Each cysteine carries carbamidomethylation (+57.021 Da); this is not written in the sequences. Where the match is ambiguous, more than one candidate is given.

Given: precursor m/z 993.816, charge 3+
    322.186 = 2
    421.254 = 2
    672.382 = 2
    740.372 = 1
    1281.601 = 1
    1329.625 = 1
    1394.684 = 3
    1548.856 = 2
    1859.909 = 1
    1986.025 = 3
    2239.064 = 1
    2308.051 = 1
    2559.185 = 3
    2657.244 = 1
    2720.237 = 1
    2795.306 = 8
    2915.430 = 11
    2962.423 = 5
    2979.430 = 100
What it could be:
  ALHVGFDHFEQLLSGAHWM[+15.9949]DQHFLK	fairly high, 90%
Molecular formula: C138H195N37O36S | Calculated monoisotopic mass: 2978.4286 Da | Share of listed intensity explained: 85% | Bonds covered: 9 of 24 | From protein: Glucose-6-phosphate isomerase (Gpi, P06745) | Cleavage: one end was not made by the enzyme
Fragment annotation: 2979.430: p, 2795.306: y23, 2559.185: y21, 1394.684: b12, 421.254: b4, 322.186: b3, 672.382: y5, 2720.237: b23, 1859.909: b17, 740.372: b7, 1281.601: b11, 1329.625: y22^2, 2308.051: b20

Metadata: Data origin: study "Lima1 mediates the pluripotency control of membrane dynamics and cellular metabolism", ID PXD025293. Origin (species): Mus musculus. Experimental condition: treatment: proximity-dependent biotinylation of Lima1 interactors; extract: anti-biotin antibody enrichment of biotinylated peptides. The proteins were cleaved with trypsin. MS/MS acquired on timsTOF Pro. The peak lists were processed by MaxQuant, which moves fragments of known charge to their 1+ m/z.